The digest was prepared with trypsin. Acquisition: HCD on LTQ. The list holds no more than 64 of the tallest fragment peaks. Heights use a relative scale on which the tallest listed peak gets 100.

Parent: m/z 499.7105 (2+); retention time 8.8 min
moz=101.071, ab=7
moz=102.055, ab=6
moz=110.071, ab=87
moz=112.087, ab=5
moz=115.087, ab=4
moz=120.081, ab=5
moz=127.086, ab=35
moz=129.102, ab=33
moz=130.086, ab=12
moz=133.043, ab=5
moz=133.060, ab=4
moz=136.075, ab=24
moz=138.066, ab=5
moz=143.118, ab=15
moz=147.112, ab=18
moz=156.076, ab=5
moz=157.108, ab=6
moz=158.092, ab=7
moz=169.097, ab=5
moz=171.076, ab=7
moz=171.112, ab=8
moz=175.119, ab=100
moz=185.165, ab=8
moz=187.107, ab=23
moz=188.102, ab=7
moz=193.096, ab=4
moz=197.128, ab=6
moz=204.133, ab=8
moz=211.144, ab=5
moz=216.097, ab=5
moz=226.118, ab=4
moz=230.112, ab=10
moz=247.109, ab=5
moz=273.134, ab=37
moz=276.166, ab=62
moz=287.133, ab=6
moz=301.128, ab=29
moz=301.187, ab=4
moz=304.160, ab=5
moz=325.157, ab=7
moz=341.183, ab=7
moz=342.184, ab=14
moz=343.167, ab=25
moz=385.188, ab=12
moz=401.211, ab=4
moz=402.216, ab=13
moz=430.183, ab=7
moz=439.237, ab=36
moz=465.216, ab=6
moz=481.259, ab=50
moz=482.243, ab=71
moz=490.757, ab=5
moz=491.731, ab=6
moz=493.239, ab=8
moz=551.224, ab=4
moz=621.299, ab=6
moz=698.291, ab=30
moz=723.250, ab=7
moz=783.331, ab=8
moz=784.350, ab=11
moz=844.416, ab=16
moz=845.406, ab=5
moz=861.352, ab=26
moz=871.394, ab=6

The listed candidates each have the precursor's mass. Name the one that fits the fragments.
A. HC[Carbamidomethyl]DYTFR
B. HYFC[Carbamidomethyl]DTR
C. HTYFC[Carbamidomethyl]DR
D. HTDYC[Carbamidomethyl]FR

Option B: HYFC[Carbamidomethyl]DTR. Matched b and y fragment ions: 2 for A, 7 for B, 2 for C and 2 for D.

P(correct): 99%
Ion assignments: Imm-H 110.071, Imm-R-NH3 112.087, Imm-F 120.081, Imm-C(cam) 133.043, Imm-Y 136.075, y1-H2O 157.108, y1-NH3 158.092, y1 175.119, a2 273.134, y2 276.166, b2 301.128, b3-H2O 430.183, y4 551.224, y5 698.291, b5 723.250, y6 861.352